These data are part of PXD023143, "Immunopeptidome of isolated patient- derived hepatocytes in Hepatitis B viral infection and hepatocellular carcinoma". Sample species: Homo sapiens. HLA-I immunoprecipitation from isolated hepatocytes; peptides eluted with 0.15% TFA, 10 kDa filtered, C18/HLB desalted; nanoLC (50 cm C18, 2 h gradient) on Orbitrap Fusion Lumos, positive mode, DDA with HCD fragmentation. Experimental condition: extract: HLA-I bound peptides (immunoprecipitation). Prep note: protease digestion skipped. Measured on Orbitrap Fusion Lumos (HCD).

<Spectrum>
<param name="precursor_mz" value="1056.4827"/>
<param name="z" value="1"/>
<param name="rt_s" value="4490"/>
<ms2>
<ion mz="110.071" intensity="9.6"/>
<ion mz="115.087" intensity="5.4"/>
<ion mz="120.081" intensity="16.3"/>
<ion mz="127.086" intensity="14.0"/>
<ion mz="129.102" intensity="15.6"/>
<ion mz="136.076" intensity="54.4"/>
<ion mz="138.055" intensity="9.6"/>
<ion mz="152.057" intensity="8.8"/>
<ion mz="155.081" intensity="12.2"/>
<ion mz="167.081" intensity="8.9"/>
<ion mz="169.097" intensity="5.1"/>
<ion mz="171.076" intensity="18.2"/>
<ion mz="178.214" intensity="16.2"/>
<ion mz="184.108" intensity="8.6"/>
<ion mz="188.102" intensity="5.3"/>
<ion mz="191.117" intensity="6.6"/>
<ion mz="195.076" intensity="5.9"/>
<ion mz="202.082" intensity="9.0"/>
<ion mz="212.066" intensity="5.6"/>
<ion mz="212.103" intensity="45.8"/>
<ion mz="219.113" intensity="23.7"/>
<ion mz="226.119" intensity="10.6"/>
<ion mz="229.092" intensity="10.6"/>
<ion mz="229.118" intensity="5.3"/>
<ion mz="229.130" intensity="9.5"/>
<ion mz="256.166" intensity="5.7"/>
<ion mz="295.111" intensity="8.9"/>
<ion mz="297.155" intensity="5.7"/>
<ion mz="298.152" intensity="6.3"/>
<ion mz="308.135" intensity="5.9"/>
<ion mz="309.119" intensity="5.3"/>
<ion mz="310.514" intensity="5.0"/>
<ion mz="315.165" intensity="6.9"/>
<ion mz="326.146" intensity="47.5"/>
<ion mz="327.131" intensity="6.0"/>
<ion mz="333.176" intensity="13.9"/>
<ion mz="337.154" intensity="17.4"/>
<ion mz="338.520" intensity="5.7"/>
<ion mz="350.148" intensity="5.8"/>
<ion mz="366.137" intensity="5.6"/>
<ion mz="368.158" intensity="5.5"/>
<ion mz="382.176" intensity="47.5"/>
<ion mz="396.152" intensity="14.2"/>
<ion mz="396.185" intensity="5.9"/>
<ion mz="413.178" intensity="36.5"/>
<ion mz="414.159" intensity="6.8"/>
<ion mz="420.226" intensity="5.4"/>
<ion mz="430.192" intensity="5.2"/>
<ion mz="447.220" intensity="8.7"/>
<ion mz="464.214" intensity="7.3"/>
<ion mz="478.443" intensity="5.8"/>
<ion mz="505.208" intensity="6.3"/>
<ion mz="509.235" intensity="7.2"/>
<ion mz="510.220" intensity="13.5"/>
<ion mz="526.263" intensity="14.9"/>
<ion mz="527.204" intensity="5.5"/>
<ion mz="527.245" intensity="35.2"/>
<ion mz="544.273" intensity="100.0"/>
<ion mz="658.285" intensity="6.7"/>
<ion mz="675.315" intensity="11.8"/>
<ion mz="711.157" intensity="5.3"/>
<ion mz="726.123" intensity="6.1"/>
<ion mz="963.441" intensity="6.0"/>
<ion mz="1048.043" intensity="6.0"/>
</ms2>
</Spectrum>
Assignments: 333.176 y3, 447.220 y4, 544.273 y5, 675.315 y6, 219.113 b2, 382.176 b3, 315.165 y3-H2O, 430.192 y4-NH3, 526.263 y5-H2O, 527.245 y5-NH3, 658.285 y6-NH3, 191.117 a2, 326.146 int. PNN, 413.178 int. PNNS, 120.081 imm F, 136.076 imm Y
Proposed peptide: FAYMPNNSL
Confidence in the match: 99%
Chemical formula: C48H69N11O14S | Calculated mass: 1055.4746 Da | Precursor mass error: +0.8 ppm | Share of listed intensity explained: 50% | Bond coverage: 5 of 8 | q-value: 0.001 | Stretches of unproven order: F1-A2, N7-L9